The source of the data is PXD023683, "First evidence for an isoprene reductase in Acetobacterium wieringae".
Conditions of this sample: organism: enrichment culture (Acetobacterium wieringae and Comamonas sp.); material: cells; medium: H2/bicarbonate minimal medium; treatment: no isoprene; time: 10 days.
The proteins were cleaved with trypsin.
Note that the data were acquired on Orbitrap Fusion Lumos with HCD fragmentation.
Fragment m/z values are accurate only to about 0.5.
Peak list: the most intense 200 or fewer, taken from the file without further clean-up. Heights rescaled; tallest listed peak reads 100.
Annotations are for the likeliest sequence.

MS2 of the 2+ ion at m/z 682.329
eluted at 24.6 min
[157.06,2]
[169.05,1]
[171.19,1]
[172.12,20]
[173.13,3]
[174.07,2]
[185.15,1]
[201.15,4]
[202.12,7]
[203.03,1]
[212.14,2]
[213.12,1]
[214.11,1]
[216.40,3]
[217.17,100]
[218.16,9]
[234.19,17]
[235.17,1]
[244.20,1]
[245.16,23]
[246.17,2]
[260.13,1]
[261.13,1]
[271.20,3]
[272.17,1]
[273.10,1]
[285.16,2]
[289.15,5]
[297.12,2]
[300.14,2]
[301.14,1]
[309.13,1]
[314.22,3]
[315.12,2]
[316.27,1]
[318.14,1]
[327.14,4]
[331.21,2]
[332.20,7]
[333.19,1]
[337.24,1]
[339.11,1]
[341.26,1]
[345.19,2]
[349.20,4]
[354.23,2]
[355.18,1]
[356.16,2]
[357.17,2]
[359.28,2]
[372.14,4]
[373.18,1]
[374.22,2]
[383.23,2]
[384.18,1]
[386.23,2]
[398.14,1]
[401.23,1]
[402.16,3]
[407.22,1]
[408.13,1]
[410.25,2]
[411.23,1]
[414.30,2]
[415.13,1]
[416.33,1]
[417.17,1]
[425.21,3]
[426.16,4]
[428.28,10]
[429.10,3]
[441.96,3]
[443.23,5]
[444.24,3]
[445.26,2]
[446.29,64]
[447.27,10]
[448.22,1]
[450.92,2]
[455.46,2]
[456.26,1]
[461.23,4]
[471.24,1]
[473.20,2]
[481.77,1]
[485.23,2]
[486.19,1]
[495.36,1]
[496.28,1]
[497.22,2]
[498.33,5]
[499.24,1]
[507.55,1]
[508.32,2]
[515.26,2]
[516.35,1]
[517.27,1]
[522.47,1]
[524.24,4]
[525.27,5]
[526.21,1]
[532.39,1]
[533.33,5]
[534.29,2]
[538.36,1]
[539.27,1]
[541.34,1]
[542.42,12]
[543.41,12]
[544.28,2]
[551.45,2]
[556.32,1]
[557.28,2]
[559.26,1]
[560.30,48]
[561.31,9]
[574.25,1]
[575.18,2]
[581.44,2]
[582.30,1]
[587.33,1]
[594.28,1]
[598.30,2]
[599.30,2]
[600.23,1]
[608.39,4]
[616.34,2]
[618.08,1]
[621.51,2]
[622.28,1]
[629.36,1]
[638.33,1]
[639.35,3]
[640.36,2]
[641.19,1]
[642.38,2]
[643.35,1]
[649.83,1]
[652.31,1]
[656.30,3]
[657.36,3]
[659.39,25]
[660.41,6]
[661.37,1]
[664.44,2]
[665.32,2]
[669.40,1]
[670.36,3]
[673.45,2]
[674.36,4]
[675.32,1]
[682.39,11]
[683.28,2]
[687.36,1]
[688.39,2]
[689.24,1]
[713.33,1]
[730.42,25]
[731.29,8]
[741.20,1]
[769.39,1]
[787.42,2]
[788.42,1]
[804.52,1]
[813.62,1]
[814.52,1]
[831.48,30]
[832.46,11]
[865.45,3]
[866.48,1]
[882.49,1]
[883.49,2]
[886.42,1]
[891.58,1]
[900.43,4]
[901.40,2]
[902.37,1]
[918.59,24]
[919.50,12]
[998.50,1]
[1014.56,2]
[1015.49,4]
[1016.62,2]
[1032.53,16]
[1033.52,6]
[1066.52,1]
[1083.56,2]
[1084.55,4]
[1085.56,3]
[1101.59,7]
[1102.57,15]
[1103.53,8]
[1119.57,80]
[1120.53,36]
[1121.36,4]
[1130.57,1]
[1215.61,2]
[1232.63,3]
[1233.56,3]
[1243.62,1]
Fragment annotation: 217.17 = a2 | 234.19 = y2 | 245.16 = b2 | 314.22 = b3-H2O | 349.20 = y3 | 428.28 = b4-H2O or y4-H2O | 446.29 = y4 or b4 | 515.26 = b5-H2O | 533.33 = b5 | 534.29 = b5 13C | 560.30 = y5 | 561.31 = y5 13C | 616.34 = b6-H2O | 642.38 = y6-NH3 | 643.35 = y6-NH3 13C | 659.39 = y6 | 660.41 = y6 13C | 730.42 = y7 | 731.29 = y7 13C | 787.42 = b8-NH3 | 788.42 = b8-NH3 13C | 831.48 = y8 | 832.46 = y8 13C | 918.59 = y9 | 919.50 = y9 13C | 1032.53 = y10 | 1033.52 = y10 13C | 1101.59 = y11-H2O | 1102.57 = y11-NH3 or a11 | 1119.57 = y11 | 1120.53 = y11 13C | 1232.63 = y12 | 1233.56 = y12 13C
Sequence: MISNSTAVNPDSK
Estimated probability: 0.99
Calculated monoisotopic mass: 1362.6449 Da
Explained intensity: 61%
Precursor neutral mass: 1362.643 Da
Order not fixed by the main ion series: N9-P10, S12-K13